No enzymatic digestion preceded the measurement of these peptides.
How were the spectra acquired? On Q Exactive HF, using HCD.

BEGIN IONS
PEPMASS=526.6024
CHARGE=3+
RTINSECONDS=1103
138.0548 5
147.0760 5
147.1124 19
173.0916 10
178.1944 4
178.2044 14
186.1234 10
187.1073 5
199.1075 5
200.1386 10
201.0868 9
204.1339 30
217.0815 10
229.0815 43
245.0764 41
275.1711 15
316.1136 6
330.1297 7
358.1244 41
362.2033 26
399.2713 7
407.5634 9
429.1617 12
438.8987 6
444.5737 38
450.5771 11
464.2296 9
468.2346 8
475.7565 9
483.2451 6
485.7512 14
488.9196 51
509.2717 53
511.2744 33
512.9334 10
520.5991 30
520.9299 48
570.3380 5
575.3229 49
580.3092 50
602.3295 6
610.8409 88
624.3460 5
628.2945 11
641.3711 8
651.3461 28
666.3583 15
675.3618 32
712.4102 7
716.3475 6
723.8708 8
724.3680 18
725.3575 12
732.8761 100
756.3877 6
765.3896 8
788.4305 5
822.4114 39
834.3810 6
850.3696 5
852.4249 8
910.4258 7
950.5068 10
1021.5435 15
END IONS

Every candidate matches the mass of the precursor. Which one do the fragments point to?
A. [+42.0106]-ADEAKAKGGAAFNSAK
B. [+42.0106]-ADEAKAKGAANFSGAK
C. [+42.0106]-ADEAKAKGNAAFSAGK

Selected: C, [+42.0106]-ADEAKAKGNAAFSAGK. Matched b and y ions: 17 for A, 20 for B and 24 for C.

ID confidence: 99%
Matched peaks:
| m/z | ion |
|---|---|
| 147.1124 | y1 |
| 204.1339 | y2 |
| 275.1711 | y3 |
| 362.2033 | y4 |
| 509.2717 | y5 |
| 580.3092 | y6 |
| 651.3461 | y7 |
| 765.3896 | y8 |
| 822.4114 | y9 |
| 950.5068 | y10 |
| 475.7565 | y10++ |
| 1021.5435 | y11 |
| 511.2744 | y11++ |
| 575.3229 | y12++ |
| 610.8409 | y13++ |
| 407.5634 | y13+++ |
| 675.3618 | y14++ |
| 450.5771 | y14+++ |
| 732.8761 | y15++ |
| 488.9196 | y15+++ |
| 229.0815 | b2 |
| 358.1244 | b3 |
| 429.1617 | b4 |
| 628.2945 | b6 |
| 756.3877 | b7 |
| 464.2296 | b9++ |
| 716.3475 | b15++ |
| 186.1234 | y2-H2O |
| 187.1073 | y2-NH3 |
| 173.0916 | y4-NH3++ |
| 602.3295 | y13-NH3++ |
| 666.3583 | y14-H2O++ |
| 723.8708 | y15-H2O++ |
| 724.3680 | y15-NH3++ |
| 910.4258 | b9-NH3 |
| 201.0868 | a2 |
| 330.1297 | a3 |
| 520.5991 | prec-H2O+++ |
| 520.9299 | prec-NH3+++ |
| 200.1386 | int AK |
| 217.0815 | int DE-CO |
| 245.0764 | int DE |
| 316.1136 | int DEA |
| 399.2713 | int AKAK |